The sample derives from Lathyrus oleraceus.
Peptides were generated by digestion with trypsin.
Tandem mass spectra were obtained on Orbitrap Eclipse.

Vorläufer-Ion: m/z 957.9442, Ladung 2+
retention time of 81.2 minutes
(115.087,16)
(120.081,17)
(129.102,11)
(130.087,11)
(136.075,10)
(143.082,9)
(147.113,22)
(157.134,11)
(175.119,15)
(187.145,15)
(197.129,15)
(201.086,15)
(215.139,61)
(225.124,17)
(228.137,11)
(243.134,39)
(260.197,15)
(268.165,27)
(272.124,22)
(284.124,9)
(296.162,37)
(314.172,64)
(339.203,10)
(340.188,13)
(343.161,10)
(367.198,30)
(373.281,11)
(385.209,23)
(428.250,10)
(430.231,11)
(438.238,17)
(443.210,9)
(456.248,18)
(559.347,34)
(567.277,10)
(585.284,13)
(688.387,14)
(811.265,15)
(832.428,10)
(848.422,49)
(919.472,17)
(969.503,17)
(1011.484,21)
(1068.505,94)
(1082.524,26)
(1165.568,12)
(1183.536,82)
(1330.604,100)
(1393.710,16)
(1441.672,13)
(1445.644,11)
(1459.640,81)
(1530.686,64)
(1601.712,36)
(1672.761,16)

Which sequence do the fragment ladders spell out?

From precursor m/z 957.9442 and charge 2+, the neutral mass comes to 1913.874 Da.

For the y series, read from the C-terminus and start from water plus a proton (19.018):
y1 147.113: +128.095 = K
y2 260.197: +113.084 = L/I
y3 373.281: +113.084 = L/I
y ion 559.347: +186.066 = possibly W, or A + D, or E + G (order not shown)
y ion 688.387: +129.040 = E
y ion 848.422: +160.035 = C(+57.02)
y ion 1011.484: +163.062 = Y
y ion 1068.505: +57.021 = G
y ion 1183.536: +115.031 = D
y ion 1330.604: +147.068 = F
y ion 1459.640: +129.036 = E
y ion 1530.686: +71.046 = A
y ion 1601.712: +71.026 = A
y ion 1672.761: +71.049 = A
Last y ion to MH+: 242.12 = possibly E + L/I, or K + N, or N + Q (order not shown)

b ions in order from the N-terminus, measured from a proton (1.007):
b2 243.134: +242.127 = possibly E + L/I, or K + N (order not shown)
b3 314.172: +71.038 = A
b4 385.209: +71.037 = A
b5 456.248: +71.039 = A
b6 585.284: +129.036 = E

That gives (242.127 Da)AAAEFDGYC(+57.02)E(186.066 Da)LLK; these steps do not settle the rest. Each L may be isoleucine.

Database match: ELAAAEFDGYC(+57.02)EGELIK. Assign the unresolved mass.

- EL: calculated 242.127, observed 242.127
- GE: calculated 186.064, observed 186.066
Peptide mass: 1913.872 Da (calculated).

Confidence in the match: confident, 99%
Peak identities: 115.087 int AA-CO, 120.081 imm. F, 129.102 y1-H2O, 130.087 y1-NH3, 136.075 imm. Y, 143.082 int AA, 147.113 y1, 201.086 int AE, 215.139 a2, 225.124 b2-H2O, 243.134 b2, 260.197 y2, 272.124 int AAE, 296.162 b3-H2O, 314.172 b3, 343.161 int AAAE, 367.198 b4-H2O, 373.281 y3, 385.209 b4, 428.250 a5, 438.238 b5-H2O, 456.248 b5, 559.347 y5, 567.277 b6-H2O, 585.284 b6, 688.387 y6, 848.422 y7, 1011.484 y8, 1068.505 y9, 1183.536 y10, 1330.604 y11, 1459.640 y12, 1530.686 y13, 1601.712 y14, 1672.761 y15